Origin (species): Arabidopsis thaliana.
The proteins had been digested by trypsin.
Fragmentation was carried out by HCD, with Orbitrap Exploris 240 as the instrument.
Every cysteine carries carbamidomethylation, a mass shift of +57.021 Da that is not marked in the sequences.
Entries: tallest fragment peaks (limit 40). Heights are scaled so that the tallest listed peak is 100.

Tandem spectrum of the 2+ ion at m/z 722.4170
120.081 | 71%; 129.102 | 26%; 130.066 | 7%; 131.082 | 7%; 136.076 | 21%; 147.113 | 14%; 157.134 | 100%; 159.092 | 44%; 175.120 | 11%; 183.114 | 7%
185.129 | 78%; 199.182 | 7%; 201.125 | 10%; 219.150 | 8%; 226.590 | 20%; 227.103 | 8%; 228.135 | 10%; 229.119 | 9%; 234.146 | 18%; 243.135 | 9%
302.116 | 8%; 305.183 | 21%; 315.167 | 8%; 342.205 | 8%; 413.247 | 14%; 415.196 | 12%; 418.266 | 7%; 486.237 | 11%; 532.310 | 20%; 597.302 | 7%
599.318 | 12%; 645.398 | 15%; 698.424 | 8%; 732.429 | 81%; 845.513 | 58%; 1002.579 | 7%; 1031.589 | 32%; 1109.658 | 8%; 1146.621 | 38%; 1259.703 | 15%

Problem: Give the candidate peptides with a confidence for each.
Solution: ALLDWLSINIASK - 99%

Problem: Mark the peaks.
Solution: a2 (157.134); y7 (732.429); b2 (185.129); y8 (845.513); imm(W) (159.092); y10 (1146.621); y9 (1031.589); y1-H2O (129.102); y3 (305.183); y5 (532.310); y2 (234.146); y11 (1259.703); y6 (645.398); b4 (413.247); y1 (147.113); internal-LDW (415.196); b5 (599.318); internal-LS (201.125); internal-IN (228.135); internal-LD (229.119); internal-DW (302.116); internal-LLD (342.205); internal-SIN (315.167); internal-LS-H2O (183.114); y4 (418.266)

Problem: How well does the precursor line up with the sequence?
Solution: The calculated value is m/z 722.4139, and the resulting error is +4.2 ppm.

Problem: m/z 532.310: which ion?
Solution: The m/z 532.310 peak is y5, meaning the last 5 residues (NIASK), charge 1+.

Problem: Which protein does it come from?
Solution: Alpha/beta-Hydrolases superfamily protein (C7A10.830, O23227), residues 357 to 369; the same sequence is also encoded elsewhere (other genes: 3).